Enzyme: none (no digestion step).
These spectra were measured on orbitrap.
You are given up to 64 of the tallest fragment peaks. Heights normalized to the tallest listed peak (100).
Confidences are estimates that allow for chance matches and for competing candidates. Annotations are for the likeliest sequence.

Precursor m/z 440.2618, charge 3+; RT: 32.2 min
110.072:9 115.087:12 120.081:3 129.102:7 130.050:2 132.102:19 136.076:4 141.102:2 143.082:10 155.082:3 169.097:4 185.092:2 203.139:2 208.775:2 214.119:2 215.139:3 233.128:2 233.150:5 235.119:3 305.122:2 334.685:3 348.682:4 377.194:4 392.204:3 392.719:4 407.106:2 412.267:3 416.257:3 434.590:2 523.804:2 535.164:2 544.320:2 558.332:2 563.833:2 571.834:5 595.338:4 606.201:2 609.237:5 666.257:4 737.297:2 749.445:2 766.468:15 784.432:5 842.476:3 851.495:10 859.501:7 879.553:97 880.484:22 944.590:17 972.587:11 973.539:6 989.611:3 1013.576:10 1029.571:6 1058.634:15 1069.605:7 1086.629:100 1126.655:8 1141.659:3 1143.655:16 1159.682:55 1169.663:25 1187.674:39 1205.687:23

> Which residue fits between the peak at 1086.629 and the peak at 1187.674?
Peak-to-peak difference 101.045; matches threonine (T), residue mass 101.048.

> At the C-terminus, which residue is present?
That is leucine or isoleucine (L/I).

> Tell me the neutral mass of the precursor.
Multiplying (m/z − 1.00728) by 3 gives a neutral mass of 1317.764 Da.

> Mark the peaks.
y1 +L 132.102
y2 +T 233.150
y10 1205.687
b7 859.501
b8 +I 972.587
b9 +N 1086.629
b10 +T 1187.674
y2-H2O 215.139
b7-NH3 842.476
b9-NH3 1069.605
b10-H2O 1169.663
a8 944.590
a9 1058.634
a10 1159.682
parent-NH3+++ 434.590
imm H 110.072

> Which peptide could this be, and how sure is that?
IPRHARQINTL [almost certain]